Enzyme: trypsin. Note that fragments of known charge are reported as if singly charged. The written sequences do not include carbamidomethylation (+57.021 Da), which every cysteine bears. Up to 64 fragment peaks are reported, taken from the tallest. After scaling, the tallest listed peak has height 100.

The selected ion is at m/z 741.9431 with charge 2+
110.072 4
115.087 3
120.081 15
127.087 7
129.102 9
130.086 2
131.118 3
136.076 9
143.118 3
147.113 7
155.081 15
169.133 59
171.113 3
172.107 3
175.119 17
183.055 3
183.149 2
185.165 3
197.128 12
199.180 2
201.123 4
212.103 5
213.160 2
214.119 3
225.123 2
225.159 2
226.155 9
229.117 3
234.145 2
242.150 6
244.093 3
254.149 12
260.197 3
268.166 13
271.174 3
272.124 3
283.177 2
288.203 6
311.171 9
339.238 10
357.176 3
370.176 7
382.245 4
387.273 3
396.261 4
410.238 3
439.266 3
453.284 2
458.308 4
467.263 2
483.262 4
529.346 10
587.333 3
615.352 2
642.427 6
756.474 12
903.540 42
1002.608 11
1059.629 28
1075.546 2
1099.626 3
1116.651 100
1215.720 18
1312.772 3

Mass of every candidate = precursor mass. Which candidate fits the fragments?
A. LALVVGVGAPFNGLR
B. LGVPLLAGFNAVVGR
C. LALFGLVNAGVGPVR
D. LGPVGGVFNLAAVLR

Choose D, LGPVGGVFNLAAVLR.

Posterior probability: 99%
Annotation:
  175.119 y1 +R
  288.203 y2 +L
  387.273 y3 +V
  458.308 y4 +A
  529.346 y5 +A
  642.427 y6 +L
  756.474 y7 +N
  903.540 y8 +F
  1002.608 y9 +V
  1059.629 y10 +G
  1116.651 y11 +G
  1215.720 y12 +V
  1312.772 y13 +P
  171.113 b2 +LG
  268.166 b3 +P
  271.174 y2-NH3
  1099.626 y11-NH3
  143.118 a2
  127.087 GP-CO internal
  155.081 GP internal
  169.133 PV-CO internal
  185.165 VL-CO internal
  197.128 PV internal
  213.160 VL internal
  214.119 VGG internal
  242.150 AAV internal
  254.149 GPV internal
  311.171 GPVG internal
  410.238 PVGGV internal
  120.081 Imm-F